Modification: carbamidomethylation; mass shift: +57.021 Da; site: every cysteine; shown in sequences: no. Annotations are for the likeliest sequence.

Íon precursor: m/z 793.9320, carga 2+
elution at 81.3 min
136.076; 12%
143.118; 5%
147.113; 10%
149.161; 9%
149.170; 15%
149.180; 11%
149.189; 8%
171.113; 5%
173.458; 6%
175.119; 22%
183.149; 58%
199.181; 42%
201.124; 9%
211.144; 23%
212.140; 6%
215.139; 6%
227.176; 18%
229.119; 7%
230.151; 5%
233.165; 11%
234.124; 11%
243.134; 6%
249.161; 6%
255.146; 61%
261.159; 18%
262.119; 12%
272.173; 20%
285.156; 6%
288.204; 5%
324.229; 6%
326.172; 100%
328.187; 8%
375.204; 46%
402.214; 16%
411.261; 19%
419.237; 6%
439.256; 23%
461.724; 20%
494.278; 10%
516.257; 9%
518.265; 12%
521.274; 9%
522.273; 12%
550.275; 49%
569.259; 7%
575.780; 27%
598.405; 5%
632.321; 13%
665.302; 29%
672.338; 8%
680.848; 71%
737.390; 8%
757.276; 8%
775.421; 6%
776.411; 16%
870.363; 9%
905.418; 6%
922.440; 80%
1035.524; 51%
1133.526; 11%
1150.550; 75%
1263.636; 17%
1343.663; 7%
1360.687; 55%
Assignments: 175.12 y1 | 550.28 y4 | 665.30 y5 | 922.44 y7 | 461.72 y7++ | 1035.52 y8 | 518.27 y8++ | 1150.55 y9 | 575.78 y9++ | 1263.64 y10 | 632.32 y10++ | 1360.69 y11 | 680.85 y11++ | 737.39 y12++ | 227.18 b2 | 324.23 b3 | 905.42 y7-NH3 | 1133.53 y9-NH3 | 1343.66 y11-NH3 | 672.34 y11-NH3++ | 199.18 a2 | 183.15 internal LP-CO | 201.12 internal ID-CO | 211.14 internal LP | 229.12 internal ID | 234.12 internal NF-CO | 262.12 internal NF | 326.17 internal PID | 439.26 internal LPID
Possible identities:
#1 ILPIDIKEDNFNR (confidence 0.99)
Elemental formula: C71H115N19O22
Calculated monoisotopic mass: 1585.8464 Da
Precursor mass error: +1.9 ppm
Explained intensity: 68%
Bond coverage: 9 of 12
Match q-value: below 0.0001
Precursor neutral mass: 1585.849 Da
Order not shown by the fragments: K7-E8, N10-N12

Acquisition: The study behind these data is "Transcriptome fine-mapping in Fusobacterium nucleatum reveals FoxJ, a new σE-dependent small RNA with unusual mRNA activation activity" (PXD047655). The sample comes from Fusobacterium nucleatum subsp. nucleatum ATCC 23726. Peptides were generated by digestion with trypsin. Spectra were acquired by HCD fragmentation; the instrument was Orbitrap Fusion.